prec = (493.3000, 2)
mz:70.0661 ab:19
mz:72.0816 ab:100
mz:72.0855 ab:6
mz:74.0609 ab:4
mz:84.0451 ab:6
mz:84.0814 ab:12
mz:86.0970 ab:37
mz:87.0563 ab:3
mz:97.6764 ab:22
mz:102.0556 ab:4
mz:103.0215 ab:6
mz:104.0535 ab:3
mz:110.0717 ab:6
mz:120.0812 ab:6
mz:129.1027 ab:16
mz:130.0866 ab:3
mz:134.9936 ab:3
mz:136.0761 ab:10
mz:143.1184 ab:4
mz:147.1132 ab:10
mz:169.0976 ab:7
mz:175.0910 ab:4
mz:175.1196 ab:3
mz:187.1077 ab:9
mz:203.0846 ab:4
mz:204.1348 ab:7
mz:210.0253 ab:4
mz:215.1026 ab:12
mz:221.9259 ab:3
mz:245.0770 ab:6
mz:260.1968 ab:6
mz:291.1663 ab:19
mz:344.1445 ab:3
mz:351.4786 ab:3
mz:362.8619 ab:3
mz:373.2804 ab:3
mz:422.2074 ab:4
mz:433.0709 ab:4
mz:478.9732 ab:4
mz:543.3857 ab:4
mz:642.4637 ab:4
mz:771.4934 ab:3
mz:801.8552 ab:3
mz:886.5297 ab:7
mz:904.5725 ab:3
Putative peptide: VDEVGLLLK
Est. probability: 0.99
PTMs: none
Calculated monoisotopic mass: 984.5855 Da
Explained intensity: 59%
Cleavages seen: 7 of 8
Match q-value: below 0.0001
Source protein: Uncharacterized protein (LtaPh_0501201, A0A640K9T8)
Position in protein: 47-55
Taxon: Leishmania tarentolae
Residues whose order the peaks leave open: G5-L6
Peaks accounted for:
mz,ion
72.0816,immonium V
84.0451,immonium E-H2O
84.0814,immonium K-NH3
86.0970,immonium L/I
102.0556,immonium E
129.1027,y1-H2O
130.0866,y1-NH3
147.1132,y1
187.1077,a2
215.1026,b2
245.0770,internal-DE
260.1968,y2
344.1445,b3
373.2804,y3
543.3857,y5
771.4934,y7
886.5297,y8

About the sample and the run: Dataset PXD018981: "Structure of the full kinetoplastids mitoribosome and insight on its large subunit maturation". Organisms in this study: Leishmania tarentolae and Trypanosoma cruzi cruzi. Proteins precipitated in cold ammonium acetate/methanol, digested with trypsin, analysed by nanoLC-MS/MS on a Q Exactive Plus with EASY-nanoLC 1000, label-free. The digesting enzyme was trypsin. MS2 fragmentation method: HCD.